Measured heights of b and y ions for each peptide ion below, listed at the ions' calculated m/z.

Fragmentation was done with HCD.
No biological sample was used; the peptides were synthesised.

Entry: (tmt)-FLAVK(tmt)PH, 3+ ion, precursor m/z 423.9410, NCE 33
156.077 28 y1
253.130 28 y2
305.697 1 y3 2+
377.239 7 b1
490.323 10 b2
509.347 100 b5 2+
557.873 2 b6 2+
561.360 20 b3
610.387 2 y3
660.428 7 b4

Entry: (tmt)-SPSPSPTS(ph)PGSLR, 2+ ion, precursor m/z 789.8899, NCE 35
175.119 37 y1
288.203 7 y2
317.202 78 b1
375.235 5 y3
501.287 26 b3
529.309 100 y5
598.340 4 b4
685.372 26 b5
883.472 6 b7

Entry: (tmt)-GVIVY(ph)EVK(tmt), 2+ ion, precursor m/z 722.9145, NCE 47
287.192 78 b1
376.276 41 y1
386.260 100 b2
475.344 17 y2
499.344 58 b3
598.413 27 b4
604.387 7 y3
841.442 6 b5
847.416 4 y4
946.485 2 y5
970.485 4 b6

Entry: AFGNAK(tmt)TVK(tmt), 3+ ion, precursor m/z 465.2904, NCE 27
219.113 10 b2
276.134 4 b3
376.276 40 y1
390.177 3 b4
409.740 3 b6 2+
461.214 3 b5
467.328 29 y4 2+
475.344 14 y2
502.847 20 y5 2+
559.869 14 y6 2+
576.392 27 y3
588.379 100 y7 2+
661.913 2 y8 2+

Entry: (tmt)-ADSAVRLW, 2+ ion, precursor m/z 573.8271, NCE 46
205.097 16 y1
301.207 12 b1
318.181 8 y2
415.240 14 b6 2+
416.234 51 b2
474.282 7 y3
503.266 61 b3
574.303 100 b4
644.388 5 y5
673.372 24 b5
731.420 37 y6
846.447 4 y7

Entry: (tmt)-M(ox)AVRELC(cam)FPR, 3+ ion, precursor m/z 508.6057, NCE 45
175.119 100 y1
272.172 66 y2
377.206 16 b1
416.731 6 b5 2+
419.240 39 y3
448.243 17 b2
473.273 8 b6 2+
489.253 5 y7 2+
538.787 14 y8 2+
547.311 6 b3
574.306 61 y9 2+
579.271 91 y4
692.355 58 y5
821.397 69 y6

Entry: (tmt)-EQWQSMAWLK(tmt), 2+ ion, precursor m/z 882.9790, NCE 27
359.213 56 b1
376.276 100 y1
487.271 42 b2
489.360 58 y2
673.351 28 b3
675.439 59 y3
746.476 32 y4
801.409 45 b4
877.517 19 y5
888.441 29 b5
964.549 35 y6
1019.482 21 b6
1090.519 37 b7
1092.607 18 y7
1276.598 17 b8
1278.687 16 y8
1389.682 20 b9

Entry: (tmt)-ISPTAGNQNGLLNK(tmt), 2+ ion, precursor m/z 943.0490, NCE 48
343.254 100 b1
376.276 43 y1
430.286 67 b2
490.319 41 y2
527.339 2 b3
603.403 24 y3
628.387 22 b4
699.424 12 b5
716.487 6 y4
756.445 12 b6
773.508 10 y5
870.488 14 b7
887.551 9 y6
998.547 5 b8
1112.590 4 b9
1169.611 4 b10